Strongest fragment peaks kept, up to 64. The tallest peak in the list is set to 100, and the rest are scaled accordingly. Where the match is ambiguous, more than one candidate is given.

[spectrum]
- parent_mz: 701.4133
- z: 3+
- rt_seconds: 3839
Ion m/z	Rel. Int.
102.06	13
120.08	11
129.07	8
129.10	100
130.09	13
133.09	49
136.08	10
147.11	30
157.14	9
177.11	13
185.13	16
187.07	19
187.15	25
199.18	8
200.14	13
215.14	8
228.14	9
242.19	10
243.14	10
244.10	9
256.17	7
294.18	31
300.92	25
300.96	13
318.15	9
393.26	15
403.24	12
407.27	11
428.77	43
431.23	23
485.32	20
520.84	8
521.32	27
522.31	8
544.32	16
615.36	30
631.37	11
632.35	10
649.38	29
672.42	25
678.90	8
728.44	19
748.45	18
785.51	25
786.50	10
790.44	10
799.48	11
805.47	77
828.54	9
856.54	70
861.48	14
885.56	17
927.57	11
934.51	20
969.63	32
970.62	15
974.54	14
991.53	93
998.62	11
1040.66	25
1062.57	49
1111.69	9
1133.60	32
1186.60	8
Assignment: KIPYGIIAIAAGEGVQNLFK
Confidence: confident, 99%
Next best: none in contention
Theoretical neutral mass: 2101.1936 Da; Explained intensity: 77%; Protein: DhaL domain-containing protein (CKN69_10815, A0A2R8A0M3); Neutral mass: 2101.218 Da; Residues the ladder does not order: K1-I2, P3-I6
Labelled peaks: 147.11 y1, 294.18 y2, 407.27 y3, 521.32 y4, 649.38 y5, 748.45 y6, 805.47 y7, 403.24 y7++, 934.51 y8, 991.53 y9, 1062.57 y10, 1133.60 y11, 242.19 b2, 672.42 b6, 785.51 b7, 393.26 b7++, 856.54 b8, 428.77 b8++, 969.63 b9, 485.32 b9++, 1040.66 b10, 520.84 b10++, 1111.69 b11, 129.10 y1-H2O, 130.09 y1-NH3, 632.35 y5-NH3, 828.54 a8, 129.07 internal AG, 157.14 internal IA-CO, 185.13 internal IA, 187.07 internal GE, 200.14 internal VQ-CO, 228.14 internal VQ, 244.10 internal GEG, 256.17 internal AIA, 318.15 internal PYG, 431.23 internal IPYG, 544.32 internal PYGII, 615.36 internal PYGIIA, 102.06 immonium E, 120.08 immonium F, 136.08 immonium Y

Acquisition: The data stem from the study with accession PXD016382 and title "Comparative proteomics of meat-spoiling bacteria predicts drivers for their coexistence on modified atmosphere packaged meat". Sample conditions: material: bacterial cells; medium: meat simulation medium; time: exponential growth phase. The protease used was trypsin. Precursors were fragmented using HCD; instrument: Q Exactive HF-X.